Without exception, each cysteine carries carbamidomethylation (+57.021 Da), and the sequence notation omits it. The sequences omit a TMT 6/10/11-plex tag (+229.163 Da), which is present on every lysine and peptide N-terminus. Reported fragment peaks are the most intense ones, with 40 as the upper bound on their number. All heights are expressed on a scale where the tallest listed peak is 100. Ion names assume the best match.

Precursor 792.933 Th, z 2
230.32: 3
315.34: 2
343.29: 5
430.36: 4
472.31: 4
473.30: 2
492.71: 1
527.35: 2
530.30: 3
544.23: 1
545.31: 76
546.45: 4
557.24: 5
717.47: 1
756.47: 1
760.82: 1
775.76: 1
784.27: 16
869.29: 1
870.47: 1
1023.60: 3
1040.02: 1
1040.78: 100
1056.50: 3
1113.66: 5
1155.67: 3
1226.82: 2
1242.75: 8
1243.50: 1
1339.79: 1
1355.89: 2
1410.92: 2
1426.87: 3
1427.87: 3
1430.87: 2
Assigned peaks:
315.34  a_1
343.29  b_1
430.36  b_2
527.35  b_3-H2O
545.31  b_3
546.45  b_3 M+1
756.47  b_5
784.27  parent-H2O²⁺
870.47  b_6
1023.60  y_9-NH3
1040.78  y_9
1113.66  b_8
1155.67  y_10
1242.75  y_11
1339.79  b_10
1410.92  b_11
Peptide call: ISDPNNNELLAR [99%]
Modifications: only the fixed ones
Calculated mass: 1583.8470 Da
Stretches of unproven order: P4-N5, N7-E8

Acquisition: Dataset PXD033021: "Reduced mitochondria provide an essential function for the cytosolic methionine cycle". This sample is of Paratrimastix pyriformis origin. Recorded for this sample: material: cells; tmt channels: differential centrifugation subcellular fractions (LOPIT). Proteins were proteolysed with trypsin. How were the spectra acquired? On Orbitrap Fusion, using CID. The fragment scans are low resolution (about ±0.5 m/z).